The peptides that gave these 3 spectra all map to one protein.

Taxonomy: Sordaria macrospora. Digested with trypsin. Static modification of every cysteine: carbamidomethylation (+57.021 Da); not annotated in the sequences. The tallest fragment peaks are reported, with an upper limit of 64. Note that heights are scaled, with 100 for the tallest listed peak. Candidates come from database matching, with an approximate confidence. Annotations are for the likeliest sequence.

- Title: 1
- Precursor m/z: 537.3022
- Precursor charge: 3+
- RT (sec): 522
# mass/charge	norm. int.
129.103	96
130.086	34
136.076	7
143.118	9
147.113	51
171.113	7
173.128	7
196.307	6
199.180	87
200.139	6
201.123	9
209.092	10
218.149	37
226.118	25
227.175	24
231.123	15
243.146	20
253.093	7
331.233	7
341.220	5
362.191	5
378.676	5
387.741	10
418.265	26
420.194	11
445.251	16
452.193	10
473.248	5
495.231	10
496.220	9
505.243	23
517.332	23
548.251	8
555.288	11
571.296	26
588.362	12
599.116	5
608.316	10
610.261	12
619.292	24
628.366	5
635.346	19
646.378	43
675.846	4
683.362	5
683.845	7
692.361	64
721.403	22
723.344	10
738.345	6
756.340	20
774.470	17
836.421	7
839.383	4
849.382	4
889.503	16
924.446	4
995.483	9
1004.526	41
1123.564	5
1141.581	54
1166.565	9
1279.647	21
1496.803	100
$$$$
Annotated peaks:
y1-H2O	129.103
y1-NH3	130.086
y1	147.113
a2	199.180
y2-H2O	200.139
y2-NH3	201.123
y2	218.149
b2	227.175
int(NK)	243.146
int(HD)	253.093
y3	331.233
b3	341.220
y7^2+	387.741
y4	418.265
y8^2+	445.251
int(NKHD)	495.231
y5	517.332
y10^2+	571.296
b5-H2O	588.362
y6-H2O	628.366
y11^2+	635.346
y6	646.378
y12-H2O^2+	683.362
y12-NH3^2+	683.845
y12^2+	692.361
b6	721.403
y7	774.470
b7	836.421
y8	889.503
y9	1004.526
y10-H2O	1123.564
y10	1141.581
b11	1279.647
y13	1496.803
Best match: ILNKHDDKEVSLAK (0.99)

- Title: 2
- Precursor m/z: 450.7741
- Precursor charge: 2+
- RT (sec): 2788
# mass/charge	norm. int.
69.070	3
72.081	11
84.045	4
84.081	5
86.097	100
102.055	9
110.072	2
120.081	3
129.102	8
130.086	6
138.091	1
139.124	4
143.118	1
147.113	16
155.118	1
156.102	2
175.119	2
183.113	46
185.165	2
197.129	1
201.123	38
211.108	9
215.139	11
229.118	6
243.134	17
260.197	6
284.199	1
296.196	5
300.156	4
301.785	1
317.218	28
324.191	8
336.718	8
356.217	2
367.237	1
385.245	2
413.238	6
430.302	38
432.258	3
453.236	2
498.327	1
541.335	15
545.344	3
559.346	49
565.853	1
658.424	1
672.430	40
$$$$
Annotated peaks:
Imm-V	72.081
Imm-E-H2O	84.045
Imm-K-NH3	84.081
Imm-L/I	86.097
a1	102.055
y1-H2O	129.102
y1-NH3	130.086
y1	147.113
a2	201.123
b2-H2O	211.108
b2	229.118
y2	260.197
int(LGL)	284.199
int(ELG)	300.156
y3	317.218
b3-H2O	324.191
y6^2+	336.718
int(IELG)	413.238
y4	430.302
b4-H2O	453.236
y5-H2O	541.335
y5	559.346
y6	672.430
Best match: EVIELGLK (0.99)
Further peaks fit a co-eluting peptide: ELLLSVAR (2+), giving y1 175.119, b2 243.134, b3 356.217, y4 432.258, y5 545.344, y6 658.424

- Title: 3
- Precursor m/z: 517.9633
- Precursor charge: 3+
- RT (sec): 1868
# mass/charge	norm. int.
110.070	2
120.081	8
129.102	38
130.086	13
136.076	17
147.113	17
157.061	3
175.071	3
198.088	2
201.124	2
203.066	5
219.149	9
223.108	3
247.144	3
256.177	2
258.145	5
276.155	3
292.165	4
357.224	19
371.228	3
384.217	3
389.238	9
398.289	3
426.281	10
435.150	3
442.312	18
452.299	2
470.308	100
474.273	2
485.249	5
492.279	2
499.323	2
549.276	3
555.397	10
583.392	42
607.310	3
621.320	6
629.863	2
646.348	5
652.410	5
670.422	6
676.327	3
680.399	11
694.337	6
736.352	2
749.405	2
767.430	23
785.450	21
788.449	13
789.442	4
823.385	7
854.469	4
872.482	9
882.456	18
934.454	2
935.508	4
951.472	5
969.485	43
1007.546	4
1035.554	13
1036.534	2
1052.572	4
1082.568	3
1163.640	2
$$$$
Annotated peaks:
b2-NH3^2+	120.081
y1-H2O	129.102
y1-NH3	130.086
Imm-Y	136.076
y1	147.113
int(SD-CO)	175.071
int(VT)	201.124
int(SD)	203.066
b2	256.177
y2-H2O	258.145
y2	276.155
int(YK)	292.165
b3	357.224
y3-H2O	371.228
y6^2+	384.217
y3	389.238
a4	442.312
b4-H2O	452.299
b4	470.308
y8^2+	485.249
int(SYKL)	492.279
y4-H2O	499.323
a5	555.397
b5	583.392
b11-H2O^2+	629.863
b6-H2O	652.410
b6	670.422
y5	680.399
y6	767.430
b7	785.450
b8-H2O	854.469
b8	872.482
y7	882.456
y8-H2O	951.472
y8	969.485
a9	1007.546
b9	1035.554
y9	1082.568
b10	1163.640
Best match: RVTLLSDSYKLEK (0.99)

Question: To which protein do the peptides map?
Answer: 26S proteasome regulatory subunit 8 homolog (SMACR_04125, A0A8S8ZHT0).

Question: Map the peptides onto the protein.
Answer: RVTLLSDSYKLEK (96-108), EVIELGLK (146-153), ILNKHDDKEVSLAK (373-386).

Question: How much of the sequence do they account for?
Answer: Of 389 residues, they cover 35 (9%).